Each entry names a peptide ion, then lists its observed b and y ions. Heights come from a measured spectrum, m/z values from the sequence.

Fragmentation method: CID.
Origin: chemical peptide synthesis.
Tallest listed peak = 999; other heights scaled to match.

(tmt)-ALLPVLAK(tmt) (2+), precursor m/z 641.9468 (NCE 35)
(301.207;110) b1; (376.276;90) y1;
(414.291;370) b2; (447.313;100) y2;
(527.375;749) b3; (560.397;80) y3;
(624.428;20) b4; (659.465;20) y4;
(723.497;50) b5; (756.518;999) y5;
(836.581;60) b6; (869.602;170) y6;
(907.618;50) b7; (982.686;100) y7

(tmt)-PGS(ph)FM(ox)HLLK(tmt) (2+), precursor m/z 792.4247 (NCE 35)
(370.255;50) y4^2; (376.276;909) y1;
(384.244;80) b2; (443.773;30) y5^2;
(489.360;430) y2; (491.706;20) b6^2;
(517.307;10) y6^2; (548.248;40) b7^2;
(551.243;40) b3; (600.806;210) y7^2;
(602.444;270) y3; (604.790;240) b8^2;
(629.317;60) y8^2; (698.311;999) b4;
(739.503;320) y4; (845.347;180) b5;
(886.538;120) y5; (982.406;110) b6;
(1033.607;470) y6; (1095.490;170) b7;
(1200.605;20) y7; (1208.574;340) b8;
(1257.626;70) y8

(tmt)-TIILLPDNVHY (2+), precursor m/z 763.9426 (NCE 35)
(319.140;310) y2; (331.218;40) b1;
(418.208;20) y3; (444.302;90) b2;
(532.251;120) y4; (542.295;10) y9^2;
(557.386;210) b3; (598.837;20) y10^2;
(647.278;20) y5; (670.470;450) b4;
(673.406;769) b10^2; (744.331;380) y6;
(783.554;999) b5; (857.415;100) y7;
(970.499;90) y8; (995.634;230) b7;
(1083.583;60) y9; (1109.677;200) b8;
(1196.667;30) y10; (1208.745;939) b9

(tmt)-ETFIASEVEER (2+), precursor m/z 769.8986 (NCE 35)
(304.162;959) y2; (331.161;240) y5^2;
(359.213;420) b1; (433.204;80) y3;
(460.260;300) b2; (532.273;589) y4;
(607.329;799) b3; (661.315;220) y5;
(720.413;919) b4; (748.347;929) y6;
(791.450;719) b5; (819.384;729) y7;
(878.482;320) b6; (932.468;519) y8;
(1007.525;969) b7; (1079.537;430) y9;
(1106.593;569) b8; (1180.584;779) y10;
(1235.636;999) b9; (1364.678;440) b10

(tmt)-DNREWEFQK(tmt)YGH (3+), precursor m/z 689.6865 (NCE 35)
(213.098;20) y2; (308.174;30) b3^2;
(345.197;340) b1; (367.213;10) y4^2;
(372.696;50) b4^2; (376.162;50) y3;
(431.243;20) y5^2; (459.240;40) b2;
(465.735;30) b5^2; (504.777;70) y6^2;
(530.256;270) b6^2; (569.298;20) y7^2;
(603.791;150) b7^2; (615.341;160) b3;
(662.338;290) y8^2; (667.820;380) b8^2;
(726.859;20) y9^2; (733.419;70) y4;
(744.384;40) b4; (804.910;50) y10^2;
(846.449;170) b9^2; (861.931;999) y11^2;
(927.981;80) b10^2; (930.463;20) b5;
(956.491;929) b11^2; (1008.546;130) y6;
(1059.506;40) b6; (1137.589;20) y7;
(1206.574;30) b7; (1323.668;30) y8;
(1334.633;20) b8; (1452.711;10) y9

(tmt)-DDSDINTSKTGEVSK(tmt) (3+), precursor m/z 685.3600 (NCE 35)
(345.197;57) b1; (376.276;207) y1;
(425.248;23) y6^2; (460.224;161) b2;
(463.308;999) y2; (489.295;161) y7^2;
(532.811;92) y8^2; (547.256;69) b3;
(562.376;769) y3; (583.335;126) y9^2;
(603.296;92) b9^2; (640.356;115) y10^2;
(653.820;758) b10^2; (662.283;689) b4;
(691.419;103) y4; (696.898;287) y11^2;
(746.852;207) b12^2; (748.440;666) y5;
(754.412;46) y12^2; (775.367;321) b5;
(796.386;149) b13^2; (797.928;184) y13^2;
(839.902;57) b14^2; (849.488;769) y6;
(855.441;92) y14^2; (889.410;390) b6;
(977.583;80) y7; (990.458;241) b7;
(1064.615;57) y8; (1077.490;287) b8;
(1165.663;23) y9; (1205.585;57) b9

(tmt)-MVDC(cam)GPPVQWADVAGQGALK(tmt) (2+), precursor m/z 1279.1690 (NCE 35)
(361.211;30) b1; (376.276;160) y1;
(460.279;130) b2; (489.360;150) y2;
(560.397;70) y3; (575.306;729) b3;
(617.418;260) y4; (735.337;240) b4;
(736.907;40) y12^2; (745.477;100) y5;
(786.441;10) y13^2; (792.358;310) b5;
(802.498;519) y6; (834.967;20) y14^2;
(873.536;509) y7; (883.494;180) y15^2;
(889.411;140) b6; (972.604;999) y8;
(986.464;70) b7; (992.020;70) y17^2;
(1049.533;100) y18^2; (1085.532;500) b8;
(1087.631;440) y9; (1099.067;40) y19^2;
(1158.668;420) y10; (1213.591;619) b9;
(1344.747;420) y11; (1399.670;180) b10;
(1470.707;210) b11; (1472.806;300) y12;
(1571.874;30) y13; (1585.734;799) b12;
(1668.927;90) y14; (1684.802;270) b13;
(1755.840;190) b14; (1765.980;260) y15;
(1812.861;60) b15; (1823.001;190) y16;
(1940.920;110) b16; (1983.032;290) y17;
(1997.941;20) b17

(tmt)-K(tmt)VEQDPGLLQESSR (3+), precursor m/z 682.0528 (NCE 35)
(294.218;10) b1^2; (343.752;20) b2^2;
(349.183;20) y3; (408.273;70) b3^2;
(472.302;50) b4^2; (493.767;50) y9^2;
(529.816;999) b5^2; (587.428;10) b1;
(606.284;20) y5; (606.853;50) b7^2;
(663.395;70) b8^2; (719.368;60) y6;
(719.937;20) b9^2; (783.966;20) b10^2;
(832.452;10) y7; (848.488;30) b11^2;
(889.474;10) y8; (935.520;20) b13^2;
(943.598;60) b4; (986.527;490) y9;
(1058.625;40) b5

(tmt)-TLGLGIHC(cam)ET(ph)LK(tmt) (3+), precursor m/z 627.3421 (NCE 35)
(188.642;10) y1^2; (331.218;40) b1;
(376.276;619) y1; (400.212;20) y4^2;
(444.302;30) b2; (461.290;300) b7^2;
(480.227;80) y5^2; (489.360;480) y2;
(501.323;90) b3; (541.305;999) b8^2;
(548.757;310) y6^2; (605.299;110) y7^2;
(605.826;679) b9^2; (614.407;180) b4;
(670.374;100) y3; (671.429;220) b5;
(690.351;40) y9^2; (696.333;20) b10^2;
(718.862;20) y10^2; (752.875;40) b11^2;
(775.404;30) y11^2; (784.513;539) b6;
(799.416;300) y4; (921.572;130) b7;
(959.447;20) y5; (1081.603;10) b8;
(1096.506;70) y6